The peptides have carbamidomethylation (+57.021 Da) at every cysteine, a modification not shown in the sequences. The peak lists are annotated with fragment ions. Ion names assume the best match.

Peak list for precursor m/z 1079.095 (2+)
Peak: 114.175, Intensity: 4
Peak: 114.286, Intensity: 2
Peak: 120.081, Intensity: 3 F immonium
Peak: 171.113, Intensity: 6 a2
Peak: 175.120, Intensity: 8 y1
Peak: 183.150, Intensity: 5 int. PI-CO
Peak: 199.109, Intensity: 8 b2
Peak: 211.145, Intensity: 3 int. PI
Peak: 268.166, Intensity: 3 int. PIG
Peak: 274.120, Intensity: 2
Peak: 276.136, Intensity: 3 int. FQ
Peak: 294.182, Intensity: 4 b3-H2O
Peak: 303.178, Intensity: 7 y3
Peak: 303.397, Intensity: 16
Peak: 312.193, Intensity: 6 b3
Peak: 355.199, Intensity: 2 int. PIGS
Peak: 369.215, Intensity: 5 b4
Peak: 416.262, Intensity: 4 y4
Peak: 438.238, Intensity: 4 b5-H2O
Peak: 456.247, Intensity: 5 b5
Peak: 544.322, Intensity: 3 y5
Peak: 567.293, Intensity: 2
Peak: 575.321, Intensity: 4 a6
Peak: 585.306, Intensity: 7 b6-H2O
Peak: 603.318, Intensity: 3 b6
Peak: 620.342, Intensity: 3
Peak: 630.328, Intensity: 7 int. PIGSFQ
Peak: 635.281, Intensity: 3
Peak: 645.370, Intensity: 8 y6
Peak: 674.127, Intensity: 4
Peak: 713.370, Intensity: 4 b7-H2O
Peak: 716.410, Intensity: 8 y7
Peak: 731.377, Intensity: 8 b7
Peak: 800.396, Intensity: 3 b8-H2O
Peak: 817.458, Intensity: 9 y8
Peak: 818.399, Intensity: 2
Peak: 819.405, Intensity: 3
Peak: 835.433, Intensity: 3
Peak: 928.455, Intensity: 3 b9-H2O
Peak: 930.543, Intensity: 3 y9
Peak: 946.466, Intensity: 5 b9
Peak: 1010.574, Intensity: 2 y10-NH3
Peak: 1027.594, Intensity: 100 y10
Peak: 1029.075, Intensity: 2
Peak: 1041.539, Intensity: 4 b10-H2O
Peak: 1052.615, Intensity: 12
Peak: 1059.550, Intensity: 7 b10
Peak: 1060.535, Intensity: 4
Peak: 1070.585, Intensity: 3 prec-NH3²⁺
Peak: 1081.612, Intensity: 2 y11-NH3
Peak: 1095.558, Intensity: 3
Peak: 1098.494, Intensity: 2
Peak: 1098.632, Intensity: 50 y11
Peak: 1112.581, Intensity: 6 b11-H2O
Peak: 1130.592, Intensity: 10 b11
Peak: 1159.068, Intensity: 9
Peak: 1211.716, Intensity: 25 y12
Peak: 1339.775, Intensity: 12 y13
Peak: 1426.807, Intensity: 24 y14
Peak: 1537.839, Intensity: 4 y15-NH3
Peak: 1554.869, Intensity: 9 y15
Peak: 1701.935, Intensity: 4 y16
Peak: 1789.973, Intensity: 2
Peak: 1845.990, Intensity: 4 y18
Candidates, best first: {"TPIGSFQSQLAPLTATQLGAR": 0.99}
Modified residues: none; Molecular formula: C95H157N27O30; Monoisotopic mass: 2156.1590 Da; Bonds covered: 18 of 20; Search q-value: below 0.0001; Neutral mass: 2156.175 Da; Stretches of unproven order: T1-P2, G19-A20

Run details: Sampled organism(s): Drosophila melanogaster. The proteins underwent trypsin digestion. Fragmented using HCD.